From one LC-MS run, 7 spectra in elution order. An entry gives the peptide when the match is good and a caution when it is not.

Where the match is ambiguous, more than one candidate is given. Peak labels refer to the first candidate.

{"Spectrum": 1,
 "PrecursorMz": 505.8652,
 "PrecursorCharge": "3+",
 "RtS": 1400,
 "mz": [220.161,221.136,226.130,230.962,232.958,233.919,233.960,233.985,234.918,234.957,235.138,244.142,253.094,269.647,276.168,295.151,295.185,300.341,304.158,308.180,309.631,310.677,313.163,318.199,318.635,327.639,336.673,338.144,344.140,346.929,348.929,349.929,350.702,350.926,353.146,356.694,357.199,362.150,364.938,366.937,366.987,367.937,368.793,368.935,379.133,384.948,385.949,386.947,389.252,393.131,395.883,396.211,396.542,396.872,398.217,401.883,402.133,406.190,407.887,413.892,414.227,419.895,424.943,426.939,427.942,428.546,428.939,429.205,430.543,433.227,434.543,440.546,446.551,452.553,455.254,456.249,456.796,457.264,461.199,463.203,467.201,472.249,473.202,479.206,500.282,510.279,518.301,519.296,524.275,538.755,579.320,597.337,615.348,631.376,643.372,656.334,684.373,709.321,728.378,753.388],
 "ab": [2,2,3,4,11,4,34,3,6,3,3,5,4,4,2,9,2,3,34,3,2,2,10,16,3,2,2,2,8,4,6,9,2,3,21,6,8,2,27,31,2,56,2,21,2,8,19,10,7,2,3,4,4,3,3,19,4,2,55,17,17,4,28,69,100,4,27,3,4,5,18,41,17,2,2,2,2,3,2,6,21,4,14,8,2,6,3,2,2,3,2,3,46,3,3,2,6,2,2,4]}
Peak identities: 276.17 is y(2) +TR | 389.25 is y(3) +L | 518.30 is y(4) +E | 615.35 is y(5) +P | 308.18 is y(5) 2+ | 244.14 is b(2) +RS | 500.28 is y(4)-H2O | 597.34 is y(5)-H2O | 684.37 is y(6)-H3PO4 | 226.13 is b(2)-H2O | 313.16 is b(3)-H3PO4 | 393.13 is b(3)-H2O | 235.14 is b(4)-H3PO4 2+ | 318.64 is b(5)-H3PO4 2+ | 402.13 is b(6)-H3PO4 2+ | 473.20 is precursor-H3PO4 3+
Leading candidate: RSS(ph)RS(ph)S(ph)PELTR
Assignment confidence: leaning
Lower-ranked matches: RS(ph)SRS(ph)S(ph)PELTR (doubtful); RS(ph)S(ph)RSS(ph)PELTR (doubtful)
From protein: Serine/arginine repetitive matrix protein 2 (SRRM2, Q9UQ35); Measured neutral mass: 1514.574 Da

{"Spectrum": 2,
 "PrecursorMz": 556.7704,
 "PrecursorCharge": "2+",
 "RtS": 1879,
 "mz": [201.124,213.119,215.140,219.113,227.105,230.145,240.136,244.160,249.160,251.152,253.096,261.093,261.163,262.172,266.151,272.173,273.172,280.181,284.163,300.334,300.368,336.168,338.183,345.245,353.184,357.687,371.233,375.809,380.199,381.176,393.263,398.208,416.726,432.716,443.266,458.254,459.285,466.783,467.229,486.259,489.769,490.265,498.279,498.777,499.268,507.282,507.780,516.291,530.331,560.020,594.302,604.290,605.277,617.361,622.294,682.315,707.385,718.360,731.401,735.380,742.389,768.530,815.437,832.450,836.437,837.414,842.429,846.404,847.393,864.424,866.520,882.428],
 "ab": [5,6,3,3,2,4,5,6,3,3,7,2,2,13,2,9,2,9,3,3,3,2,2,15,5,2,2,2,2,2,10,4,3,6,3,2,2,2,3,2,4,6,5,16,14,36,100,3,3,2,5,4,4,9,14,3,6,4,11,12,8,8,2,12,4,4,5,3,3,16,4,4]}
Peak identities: 280.18 is y(2) +EK(+4) | 393.26 is y(3) +L | 530.33 is y(4) +H | 617.36 is y(5) +S | 731.40 is y(6) +N | 832.45 is y(7) +T | 416.73 is y(7) 2+ | 262.17 is y(2)-H2O | 357.69 is y(6)-NH3 2+ | 284.16 is b(3)-H3PO4 | 398.21 is b(4)-H3PO4 | 622.29 is b(6)-H3PO4 | 735.38 is b(7)-H3PO4 | 864.42 is b(8)-H3PO4 | 432.72 is b(8)-H3PO4 2+ | 253.10 is a(2) | 507.78 is precursor-H3PO4 2+ | 215.14 is int. LT | 251.15 is int. HL | 338.18 is int. SHL | 467.23 is int. SHLE
Leading candidate: S(ph)LTNSHLEK(+4)
Assignment confidence: confident
PTMs: phosphorylation on S1 and a SILAC label on K9; Formula: C43H70[2H]4N13O19P; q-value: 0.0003; From protein: Sodium-coupled neutral amino acid symporter 1 (SLC38A1, Q9H2H9); Measured neutral mass: 1111.526 Da

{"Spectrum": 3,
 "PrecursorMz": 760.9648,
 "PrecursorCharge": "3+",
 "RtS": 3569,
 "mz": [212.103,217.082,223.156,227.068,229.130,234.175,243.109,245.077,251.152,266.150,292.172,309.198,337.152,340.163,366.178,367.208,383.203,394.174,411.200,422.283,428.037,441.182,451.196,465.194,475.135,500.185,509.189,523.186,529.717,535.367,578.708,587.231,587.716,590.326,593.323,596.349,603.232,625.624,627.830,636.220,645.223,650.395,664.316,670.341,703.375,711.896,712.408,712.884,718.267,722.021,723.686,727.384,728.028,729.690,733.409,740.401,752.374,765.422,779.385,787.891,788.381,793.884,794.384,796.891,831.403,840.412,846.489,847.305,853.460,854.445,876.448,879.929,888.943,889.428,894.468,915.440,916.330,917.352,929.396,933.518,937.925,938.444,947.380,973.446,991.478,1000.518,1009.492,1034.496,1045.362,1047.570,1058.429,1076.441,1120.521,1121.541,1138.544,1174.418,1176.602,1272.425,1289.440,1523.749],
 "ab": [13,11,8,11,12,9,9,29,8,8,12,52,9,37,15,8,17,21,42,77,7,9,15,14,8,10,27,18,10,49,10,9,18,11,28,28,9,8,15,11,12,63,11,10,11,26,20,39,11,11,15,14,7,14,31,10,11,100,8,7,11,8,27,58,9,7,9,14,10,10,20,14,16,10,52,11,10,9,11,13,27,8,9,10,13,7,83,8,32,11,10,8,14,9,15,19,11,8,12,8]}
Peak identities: 309.20 is y(2) +QR(+6) | 422.28 is y(3) +L | 535.37 is y(4) +L | 650.40 is y(5) +D | 765.42 is y(6) +D | 894.47 is y(7) +E | 1009.49 is y(8) +D | 1138.54 is y(9) +E | 234.18 is b(2) +K(+4)T | 603.23 is b(5) +S(ph)SD | 718.27 is b(6) +D | 847.31 is b(7) +E | 292.17 is y(2)-NH3 | 876.45 is y(7)-H2O | 991.48 is y(8)-H2O | 1120.52 is y(9)-H2O | 916.33 is b(8)-H3PO4 | 1045.36 is b(9)-H3PO4 | 523.19 is b(9)-H3PO4 2+ | 1174.42 is b(10)-H3PO4 | 587.72 is b(10)-H3PO4 2+ | 1289.44 is b(11)-H3PO4 | 645.22 is b(11)-H3PO4 2+ | 475.14 is int. DEDD
Leading candidate: K(+4)TS(ph)SDDES(ph)EEDEDDLLQR(+6)
Assignment confidence: tentative
Lower-ranked matches: K(+4)TSS(ph)DDES(ph)EEDEDDLLQR(+6) (doubtful); K(+4)T(ph)SSDDES(ph)EEDEDDLLQR(+6) (doubtful)
From protein: U3 small nucleolar RNA-associated protein 18 homolog (UTP18, Q9Y5J1); Measured neutral mass: 2279.873 Da

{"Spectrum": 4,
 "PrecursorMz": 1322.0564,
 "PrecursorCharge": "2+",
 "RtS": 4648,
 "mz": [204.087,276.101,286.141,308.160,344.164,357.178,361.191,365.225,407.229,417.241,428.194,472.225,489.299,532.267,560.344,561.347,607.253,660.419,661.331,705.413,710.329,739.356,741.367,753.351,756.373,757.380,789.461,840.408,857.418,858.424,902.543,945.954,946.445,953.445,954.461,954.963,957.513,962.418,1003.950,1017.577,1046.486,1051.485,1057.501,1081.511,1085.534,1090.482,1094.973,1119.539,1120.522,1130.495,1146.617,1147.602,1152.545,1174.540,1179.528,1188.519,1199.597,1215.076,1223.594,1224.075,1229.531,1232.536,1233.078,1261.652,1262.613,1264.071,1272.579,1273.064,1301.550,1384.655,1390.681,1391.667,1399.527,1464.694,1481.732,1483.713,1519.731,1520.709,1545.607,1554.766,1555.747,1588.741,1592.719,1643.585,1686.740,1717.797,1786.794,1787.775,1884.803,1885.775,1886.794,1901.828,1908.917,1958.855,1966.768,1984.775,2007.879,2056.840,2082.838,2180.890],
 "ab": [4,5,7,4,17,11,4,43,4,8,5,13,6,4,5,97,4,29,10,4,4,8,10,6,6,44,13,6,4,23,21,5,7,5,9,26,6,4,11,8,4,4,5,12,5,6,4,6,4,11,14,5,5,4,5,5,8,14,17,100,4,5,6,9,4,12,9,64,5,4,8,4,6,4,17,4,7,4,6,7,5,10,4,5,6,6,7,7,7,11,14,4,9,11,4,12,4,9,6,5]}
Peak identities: 365.23 is y(3) +PSR(+6) | 561.35 is y(5) +PV | 660.42 is y(6) +V | 789.46 is y(7) +E | 902.54 is y(8) +L | 1017.58 is y(9) +D | 1146.62 is y(10) +E | 1261.65 is y(11) +D | 1390.68 is y(12) +E | 1519.73 is y(13) +E | 1686.74 is y(14) +S(ph) | 286.14 is b(3) +VAD | 357.18 is b(4) +A | 489.30 is b(5) +K(+4) | 1588.74 is y(14)-H3PO4 | 1717.80 is y(15)-H3PO4 | 1884.80 is y(16)-H3PO4 | 2056.84 is y(18)-H3PO4 | 1094.97 is y(19)-H3PO4 2+ | 1130.50 is y(20)-H3PO4 2+ | 1399.53 is b(13)-H3PO4 | 1643.59 is b(15)-H3PO4 | 1984.78 is b(18)-H3PO4 | 2180.89 is b(20)-H3PO4 | 1273.06 is precursor-H3PO4 2+
Leading candidate: VADAK(+4)GDS(ph)ES(ph)EEDEDLEVPVPSR(+6)
Assignment confidence: confident
PTMs: a SILAC label on K5, phosphorylation on S8, phosphorylation on S10 and a heavy SILAC label on R23; Formula: C95[13C]6H159[2H]4N27O51P2; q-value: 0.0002; From protein: cAMP-dependent protein kinase type II-alpha regulatory subunit (PRKAR2A, P13861); Measured neutral mass: 2642.098 Da

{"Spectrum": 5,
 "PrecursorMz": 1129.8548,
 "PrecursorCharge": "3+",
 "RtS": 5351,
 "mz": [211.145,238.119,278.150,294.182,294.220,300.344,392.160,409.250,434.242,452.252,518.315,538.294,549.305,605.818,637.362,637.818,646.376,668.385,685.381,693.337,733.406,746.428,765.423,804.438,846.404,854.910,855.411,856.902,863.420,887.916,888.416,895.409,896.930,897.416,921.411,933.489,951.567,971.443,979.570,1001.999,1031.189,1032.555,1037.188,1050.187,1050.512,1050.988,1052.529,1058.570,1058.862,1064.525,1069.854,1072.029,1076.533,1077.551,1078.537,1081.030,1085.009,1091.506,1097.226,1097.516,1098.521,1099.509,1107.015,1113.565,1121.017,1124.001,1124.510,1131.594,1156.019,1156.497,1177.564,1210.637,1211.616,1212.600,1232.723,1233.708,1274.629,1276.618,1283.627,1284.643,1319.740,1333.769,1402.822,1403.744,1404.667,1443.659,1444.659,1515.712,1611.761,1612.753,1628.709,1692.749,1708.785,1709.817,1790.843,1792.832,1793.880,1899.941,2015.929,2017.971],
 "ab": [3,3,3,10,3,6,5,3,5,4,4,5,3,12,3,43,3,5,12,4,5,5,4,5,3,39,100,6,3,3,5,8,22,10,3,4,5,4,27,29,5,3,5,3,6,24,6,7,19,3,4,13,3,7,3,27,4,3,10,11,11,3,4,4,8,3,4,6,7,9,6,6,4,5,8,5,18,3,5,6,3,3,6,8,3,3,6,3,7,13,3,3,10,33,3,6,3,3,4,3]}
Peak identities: 294.22 is y(2) +LR(+6) | 518.32 is y(4) +SH | 646.38 is y(5) +Q | 733.41 is y(6) +S | 804.44 is y(7) +A | 933.49 is y(8) +E | 1177.56 is y(10) +PM(ox) | 1274.63 is y(11) +P | 637.82 is y(11) 2+ | 1692.75 is y(15) | 895.41 is y(16) 2+ +P | 1156.02 is y(21) 2+ | 863.42 is b(7) | 1077.55 is b(9) +TI | 1210.64 is y(11)-CH4SO | 605.82 is y(11)-CH4SO 2+ | 693.34 is y(12)-H2O 2+ | 1107.02 is y(21)-H3PO4 2+ | 1124.00 is y(21)-CH4SO 2+ | 278.15 is b(3)-H3PO4 | 668.39 is b(6)-H3PO4 | 765.42 is b(7)-H3PO4 | 979.57 is b(9)-H3PO4 | 1232.72 is b(12)-H3PO4 | 1333.77 is b(13)-H3PO4 | 2015.93 is b(19)-H3PO4 | 1124.51 is y(21)-CH4SO 2+ M+1
Leading candidate: T(ph)PPR(+6)DLPTIPGVTS(ph)PSSDEPPM(ox)EASQSHLR(+6)
Assignment confidence: fairly confident
PTMs: phosphorylation on T1, a heavy SILAC label on R4, phosphorylation on S14, oxidation on M22 and a heavy SILAC label on R30; Formula: C124[13C]12H221N39O55P2S; From protein: Eukaryotic translation initiation factor 4E-binding protein 1 (EIF4EBP1, Q13541); Measured neutral mass: 3386.543 Da

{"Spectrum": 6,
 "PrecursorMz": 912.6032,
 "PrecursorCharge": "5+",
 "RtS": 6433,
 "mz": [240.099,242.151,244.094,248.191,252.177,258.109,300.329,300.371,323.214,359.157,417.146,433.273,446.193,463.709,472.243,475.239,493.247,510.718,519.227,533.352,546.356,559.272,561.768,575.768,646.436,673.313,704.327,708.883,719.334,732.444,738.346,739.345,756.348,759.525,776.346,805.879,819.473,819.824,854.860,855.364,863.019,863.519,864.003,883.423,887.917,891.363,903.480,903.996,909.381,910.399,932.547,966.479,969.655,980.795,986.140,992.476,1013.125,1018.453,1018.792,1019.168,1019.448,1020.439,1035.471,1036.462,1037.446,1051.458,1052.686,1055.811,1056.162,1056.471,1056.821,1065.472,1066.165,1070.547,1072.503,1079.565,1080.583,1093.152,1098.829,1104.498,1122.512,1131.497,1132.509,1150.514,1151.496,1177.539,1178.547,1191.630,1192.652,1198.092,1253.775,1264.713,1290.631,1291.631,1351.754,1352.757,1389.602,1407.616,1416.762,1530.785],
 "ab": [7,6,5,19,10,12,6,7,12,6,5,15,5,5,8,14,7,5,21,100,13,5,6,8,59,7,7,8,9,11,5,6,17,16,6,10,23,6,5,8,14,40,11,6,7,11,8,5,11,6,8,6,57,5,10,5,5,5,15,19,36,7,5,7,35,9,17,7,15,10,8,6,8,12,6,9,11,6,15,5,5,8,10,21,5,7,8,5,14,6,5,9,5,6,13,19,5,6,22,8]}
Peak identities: 248.19 is y(2) +PK(+4) | 433.27 is y(4) +GQ | 546.36 is y(5) +L | 732.44 is y(6) +W | 819.47 is y(7) +S | 932.55 is y(8) +I | 1191.63 is y(10) +MQ | 1416.76 is y(12) +PQ | 708.88 is y(12) 2+ | 1530.79 is y(13) +N | 1070.55 is y(18) 2+ | 1051.46 is y(26) 3+ | 244.09 is b(2) +EN | 493.25 is b(4) +SR(+6) | 909.38 is b(8) | 1037.45 is b(9) +Q | 519.23 is b(9) 2+ | 1150.51 is b(10) +I | 575.77 is b(10) 2+ | 1407.62 is b(12) +QE | 704.33 is b(12) 2+ | 1198.09 is y(21)-H3PO4 2+ | 475.24 is b(4)-H2O | 719.33 is b(6)-H2O | 776.35 is b(7)-H2O | 891.36 is b(8)-H2O | 446.19 is b(8)-H2O 2+ | 1019.45 is b(9)-H2O | 510.72 is b(9)-NH3 2+ | 1132.51 is b(10)-H2O | 1389.60 is b(12)-H2O | 417.15 is int. PM(ox)GD
Leading candidate: ENSR(+6)PM(ox)GDQIQEPES(ph)EHGS(ph)EPDFLHNPQMQISWLGQPK(+4)
Assignment confidence: fairly confident
PTMs: a heavy SILAC label on R4, oxidation on M6, phosphorylation on S15, phosphorylation on S19 and a SILAC label on K38; Formula: C181[13C]6H280[2H]4N54O71P2S2; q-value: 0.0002; From protein: Cohesin subunit SA-1 (STAG1, Q8WVM7); Measured neutral mass: 4557.980 Da

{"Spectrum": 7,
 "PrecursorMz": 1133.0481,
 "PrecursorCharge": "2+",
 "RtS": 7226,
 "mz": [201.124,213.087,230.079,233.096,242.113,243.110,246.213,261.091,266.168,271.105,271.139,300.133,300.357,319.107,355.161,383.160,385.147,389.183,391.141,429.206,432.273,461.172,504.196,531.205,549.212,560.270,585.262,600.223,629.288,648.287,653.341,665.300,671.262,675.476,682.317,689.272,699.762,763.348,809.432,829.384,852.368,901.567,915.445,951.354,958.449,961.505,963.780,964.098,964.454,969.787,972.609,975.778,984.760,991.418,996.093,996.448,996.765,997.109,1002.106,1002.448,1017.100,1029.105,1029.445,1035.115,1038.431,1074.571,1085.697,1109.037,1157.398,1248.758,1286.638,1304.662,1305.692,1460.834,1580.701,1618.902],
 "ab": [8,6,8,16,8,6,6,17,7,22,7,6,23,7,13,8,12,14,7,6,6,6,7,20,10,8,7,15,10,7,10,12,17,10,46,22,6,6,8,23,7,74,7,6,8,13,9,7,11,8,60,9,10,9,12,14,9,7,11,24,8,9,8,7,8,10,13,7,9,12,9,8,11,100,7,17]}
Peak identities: 675.48 is y(6) | 901.57 is y(8) +PE | 972.61 is y(9) +A | 1085.70 is y(10) +I | 1248.76 is y(11) +Y | 1460.83 is y(13) +PD | 1618.90 is y(15) +GT | 246.21 is y(2)-H2O | 432.27 is y(4)-NH3 | 242.11 is b(3)-H3PO4 | 389.18 is b(4)-H3PO4 | 549.21 is b(5)-H3PO4 | 319.11 is int. C(cam)GT
Leading candidate: AS(ph)TFC(cam)GTPDYIAPEILQGLK(+4)
Assignment confidence: tentative
Lower-ranked matches: AST(ph)FC(cam)GTPDYIAPEILQGLK(+4) (tentative)
From protein: Protein kinase C delta type (PRKCD, Q05655); Measured neutral mass: 2264.082 Da

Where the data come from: Sample from Homo sapiens. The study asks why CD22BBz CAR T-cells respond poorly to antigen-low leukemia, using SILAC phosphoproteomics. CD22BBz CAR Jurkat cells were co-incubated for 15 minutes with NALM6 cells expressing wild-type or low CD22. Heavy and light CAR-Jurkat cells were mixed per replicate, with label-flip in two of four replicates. Sample details: strain: Jurkat (CD22BBz CAR clone) co-incubated with NALM6; material: cells; time: 15 min co-incubation; extract: phosphopeptides (TiO2 and Fe-NTA enrichment); fraction: high pH fraction 11. Proteolytic enzyme: trypsin. Mass spectrometer: Q Exactive HF-X. Fragmentation method: HCD.